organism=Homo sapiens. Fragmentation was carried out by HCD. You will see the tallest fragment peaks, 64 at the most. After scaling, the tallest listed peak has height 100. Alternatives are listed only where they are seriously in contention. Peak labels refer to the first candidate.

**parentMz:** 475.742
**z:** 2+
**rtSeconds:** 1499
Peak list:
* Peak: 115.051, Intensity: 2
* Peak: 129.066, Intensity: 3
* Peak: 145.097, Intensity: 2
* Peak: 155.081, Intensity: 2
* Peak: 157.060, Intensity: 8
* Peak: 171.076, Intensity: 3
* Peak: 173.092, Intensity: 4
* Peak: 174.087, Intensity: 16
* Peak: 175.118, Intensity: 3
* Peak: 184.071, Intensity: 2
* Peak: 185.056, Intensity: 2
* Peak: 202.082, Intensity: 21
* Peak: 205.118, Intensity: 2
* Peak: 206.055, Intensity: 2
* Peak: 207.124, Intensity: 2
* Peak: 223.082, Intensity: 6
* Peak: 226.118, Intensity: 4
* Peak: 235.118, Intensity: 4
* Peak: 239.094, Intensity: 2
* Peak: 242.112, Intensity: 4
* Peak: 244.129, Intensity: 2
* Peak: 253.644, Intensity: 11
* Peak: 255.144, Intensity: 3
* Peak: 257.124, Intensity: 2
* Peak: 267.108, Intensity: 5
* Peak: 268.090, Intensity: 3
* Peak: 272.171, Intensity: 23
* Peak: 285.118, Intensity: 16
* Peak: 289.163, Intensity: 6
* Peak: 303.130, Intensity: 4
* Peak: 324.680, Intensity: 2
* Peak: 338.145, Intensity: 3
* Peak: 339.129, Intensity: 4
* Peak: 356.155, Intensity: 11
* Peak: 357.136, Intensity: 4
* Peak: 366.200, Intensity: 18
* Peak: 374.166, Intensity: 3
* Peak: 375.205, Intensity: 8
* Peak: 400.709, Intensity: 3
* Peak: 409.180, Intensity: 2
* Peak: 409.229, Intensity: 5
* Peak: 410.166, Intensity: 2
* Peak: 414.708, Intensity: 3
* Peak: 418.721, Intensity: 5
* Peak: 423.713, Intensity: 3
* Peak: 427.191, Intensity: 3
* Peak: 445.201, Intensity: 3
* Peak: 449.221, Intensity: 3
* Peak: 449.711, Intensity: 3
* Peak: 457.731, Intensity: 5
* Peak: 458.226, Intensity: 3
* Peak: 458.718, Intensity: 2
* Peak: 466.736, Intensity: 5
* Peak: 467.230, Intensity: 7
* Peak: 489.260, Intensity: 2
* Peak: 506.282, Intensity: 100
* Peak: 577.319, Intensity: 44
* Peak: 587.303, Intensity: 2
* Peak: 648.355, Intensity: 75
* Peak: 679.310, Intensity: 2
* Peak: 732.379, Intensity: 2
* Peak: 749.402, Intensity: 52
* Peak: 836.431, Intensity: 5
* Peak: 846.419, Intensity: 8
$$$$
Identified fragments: 175.118 y1 | 272.171 y2 | 409.229 y3 | 506.282 y4 | 253.644 y4 2+ | 577.319 y5 | 289.163 y5 2+ | 648.355 y6 | 324.680 y6 2+ | 749.402 y7 | 375.205 y7 2+ | 836.431 y8 | 418.721 y8 2+ | 202.082 b2 | 303.130 b3 | 374.166 b4 | 445.201 b5 | 679.310 b7 | 255.144 y2-NH3 | 732.379 y7-NH3 | 366.200 y7-H2O 2+ | 184.071 b2-H2O | 185.056 b2-NH3 | 285.118 b3-H2O | 356.155 b4-H2O | 357.136 b4-NH3 | 427.191 b5-H2O | 174.087 a2 | 466.736 prec-H2O 2+ | 467.230 prec-NH3 2+ | 145.097 internal TA-CO | 155.081 internal TA-H2O | 173.092 internal TA | 207.124 internal PH-CO | 226.118 internal TAA-H2O | 235.118 internal PH | 244.129 internal TAA
Leading candidate: NSTAAPHPR (99%)
Molecular formula: C39H63N15O13 | Matched intensity: 84% | Protein match: Snurportin-1 (SNUPN, O95149) | Location: 19-27 | Order taken from the database: none